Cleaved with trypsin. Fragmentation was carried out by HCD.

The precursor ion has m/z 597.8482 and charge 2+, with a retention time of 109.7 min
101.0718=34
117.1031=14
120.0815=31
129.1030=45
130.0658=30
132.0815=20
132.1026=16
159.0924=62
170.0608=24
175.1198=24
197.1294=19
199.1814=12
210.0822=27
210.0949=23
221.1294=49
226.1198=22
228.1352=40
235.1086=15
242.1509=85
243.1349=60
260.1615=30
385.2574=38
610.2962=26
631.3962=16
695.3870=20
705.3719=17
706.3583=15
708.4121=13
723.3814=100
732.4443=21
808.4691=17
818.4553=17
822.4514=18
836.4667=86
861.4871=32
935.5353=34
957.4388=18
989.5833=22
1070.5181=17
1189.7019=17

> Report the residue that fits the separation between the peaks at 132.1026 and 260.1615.
The gap amounts to 128.0589; the matching residue is glutamine (Q) at residue mass 128.0586.

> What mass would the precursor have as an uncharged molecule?
1193.682 Da [(m/z − 1.00728) × 2].

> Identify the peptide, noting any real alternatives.
1) IGTHSNLIVQL (very high, 99%)

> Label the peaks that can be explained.
* 132.1026 = y1
* 260.1615 = y2
* 610.2962 = b6
* 723.3814 = b7
* 836.4667 = b8
* 935.5353 = b9
* 242.1509 = y2-H2O
* 243.1349 = y2-NH3
* 705.3719 = b7-H2O
* 706.3583 = b7-NH3
* 818.4553 = b8-H2O
* 695.3870 = a7
* 808.4691 = a8
* 101.0718 = Imm-Q

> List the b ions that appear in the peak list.
b6, b7, b8 and b9.

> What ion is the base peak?
m/z 723.3814: b7, the first 7 residues (IGTHSNL), charge 1+.

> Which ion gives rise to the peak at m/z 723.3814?
At m/z 723.3814: b7, corresponding to the first 7 residues (IGTHSNL), charge 1+.